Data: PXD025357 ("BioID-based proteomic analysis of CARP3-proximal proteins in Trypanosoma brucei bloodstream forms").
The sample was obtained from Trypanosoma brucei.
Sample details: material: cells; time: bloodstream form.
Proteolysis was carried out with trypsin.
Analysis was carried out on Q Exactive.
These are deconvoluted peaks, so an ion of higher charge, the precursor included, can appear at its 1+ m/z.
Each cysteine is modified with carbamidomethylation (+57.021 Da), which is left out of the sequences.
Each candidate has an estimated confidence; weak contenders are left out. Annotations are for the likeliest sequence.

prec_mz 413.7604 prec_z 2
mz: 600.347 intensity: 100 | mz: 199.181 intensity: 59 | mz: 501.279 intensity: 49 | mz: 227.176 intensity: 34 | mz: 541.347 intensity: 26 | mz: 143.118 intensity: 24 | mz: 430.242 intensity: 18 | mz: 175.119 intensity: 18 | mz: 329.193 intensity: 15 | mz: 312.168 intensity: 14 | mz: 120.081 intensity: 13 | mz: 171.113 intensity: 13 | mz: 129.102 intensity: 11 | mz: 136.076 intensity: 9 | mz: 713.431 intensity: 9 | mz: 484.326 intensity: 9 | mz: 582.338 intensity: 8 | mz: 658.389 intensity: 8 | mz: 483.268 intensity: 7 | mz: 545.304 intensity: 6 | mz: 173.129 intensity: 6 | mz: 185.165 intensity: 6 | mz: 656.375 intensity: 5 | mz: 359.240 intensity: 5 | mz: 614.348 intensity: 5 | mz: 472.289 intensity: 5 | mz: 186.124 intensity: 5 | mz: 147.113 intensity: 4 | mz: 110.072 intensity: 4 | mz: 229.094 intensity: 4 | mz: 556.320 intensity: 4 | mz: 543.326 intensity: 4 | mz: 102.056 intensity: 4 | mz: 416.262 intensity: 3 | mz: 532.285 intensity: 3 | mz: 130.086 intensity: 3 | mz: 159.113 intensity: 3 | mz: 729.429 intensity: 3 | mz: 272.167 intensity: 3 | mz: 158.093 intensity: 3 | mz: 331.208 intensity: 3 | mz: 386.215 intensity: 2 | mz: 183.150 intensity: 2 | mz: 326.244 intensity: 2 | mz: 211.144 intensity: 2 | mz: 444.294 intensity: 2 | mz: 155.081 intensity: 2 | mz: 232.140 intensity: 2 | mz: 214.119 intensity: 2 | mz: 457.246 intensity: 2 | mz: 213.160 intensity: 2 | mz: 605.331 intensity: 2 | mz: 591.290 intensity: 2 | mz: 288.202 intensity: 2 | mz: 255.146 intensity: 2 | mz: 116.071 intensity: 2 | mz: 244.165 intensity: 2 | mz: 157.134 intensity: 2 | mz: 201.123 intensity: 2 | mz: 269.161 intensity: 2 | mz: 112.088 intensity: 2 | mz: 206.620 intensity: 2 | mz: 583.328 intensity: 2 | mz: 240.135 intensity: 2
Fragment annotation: 175.12 y1 +R, 232.14 y2 +G, 329.19 y3 +P, 430.24 y4 +T, 501.28 y5 +A, 600.35 y6 +V, 713.43 y7 +L, 227.18 b2 +LL, 326.24 b3 +V, 158.09 y1-NH3, 312.17 y3-NH3, 206.62 y4-H2O++, 483.27 y5-H2O, 582.34 y6-H2O, 199.18 a2, 143.12 VA-CO internal, 155.08 PG internal, 171.11 VA internal, 185.17 LV-CO internal, 213.16 LV internal, 112.09 R-NH3 immonium
Rank 1: LLVATPGR
Confidence: 0.75
Could also be: ILVATPGR 0.25
The I/L forms fit the peaks equally well.
Observed mass: 825.506 Da